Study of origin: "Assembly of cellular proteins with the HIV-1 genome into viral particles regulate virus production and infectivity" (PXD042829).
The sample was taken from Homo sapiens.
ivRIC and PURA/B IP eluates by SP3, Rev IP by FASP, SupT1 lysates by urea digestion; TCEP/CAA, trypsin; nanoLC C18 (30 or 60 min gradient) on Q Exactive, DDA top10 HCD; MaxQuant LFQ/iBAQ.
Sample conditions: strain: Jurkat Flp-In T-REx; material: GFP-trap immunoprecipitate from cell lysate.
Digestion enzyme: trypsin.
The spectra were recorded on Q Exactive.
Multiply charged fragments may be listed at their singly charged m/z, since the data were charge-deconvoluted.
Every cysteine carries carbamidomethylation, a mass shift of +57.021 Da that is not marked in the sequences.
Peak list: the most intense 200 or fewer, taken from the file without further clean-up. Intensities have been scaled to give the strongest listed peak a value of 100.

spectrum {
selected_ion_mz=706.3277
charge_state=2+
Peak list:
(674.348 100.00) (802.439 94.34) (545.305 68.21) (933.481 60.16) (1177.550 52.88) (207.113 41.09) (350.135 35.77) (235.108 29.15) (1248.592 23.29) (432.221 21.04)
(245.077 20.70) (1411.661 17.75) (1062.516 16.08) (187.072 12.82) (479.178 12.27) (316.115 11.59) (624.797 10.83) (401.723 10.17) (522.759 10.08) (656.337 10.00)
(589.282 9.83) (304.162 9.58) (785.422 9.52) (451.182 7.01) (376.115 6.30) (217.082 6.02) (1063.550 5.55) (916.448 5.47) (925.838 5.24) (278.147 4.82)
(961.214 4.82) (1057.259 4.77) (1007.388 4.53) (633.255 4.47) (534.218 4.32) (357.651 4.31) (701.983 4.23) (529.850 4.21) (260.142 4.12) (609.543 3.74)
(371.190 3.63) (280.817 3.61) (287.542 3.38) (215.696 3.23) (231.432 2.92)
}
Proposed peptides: {"YADEMKEIQER": "99%"}
Calculated monoisotopic mass: 1410.6449 Da
Explained intensity: 91%
Cleavages seen: 9 of 10
From protein: Transcriptional regulator protein Pur-beta (PURB, Q96QR8)
Precursor neutral mass: 1410.641 Da
Stretches of unproven order: E10-R11
Identified fragments: y2 at 304.162; y3 at 432.221; y4 at 545.305; y5 at 674.348; y6 at 802.439; y6^2 at 401.723; y7 at 933.481; y8 at 1062.516; y9 at 1177.550; y9^2 at 589.282; y10 at 1248.592; y10^2 at 624.797; b2 at 235.108; b3 at 350.135; b4 at 479.178; y5-H2O at 656.337; y6-NH3 at 785.422; y7-NH3 at 916.448; y8-H2O^2 at 522.759; a2 at 207.113; a4 at 451.182; prec at 1411.661; AD internal at 187.072; DE-CO internal at 217.082; DE internal at 245.077; MK internal at 260.142; ADE internal at 316.115; EIQ internal at 371.190; DEM internal at 376.115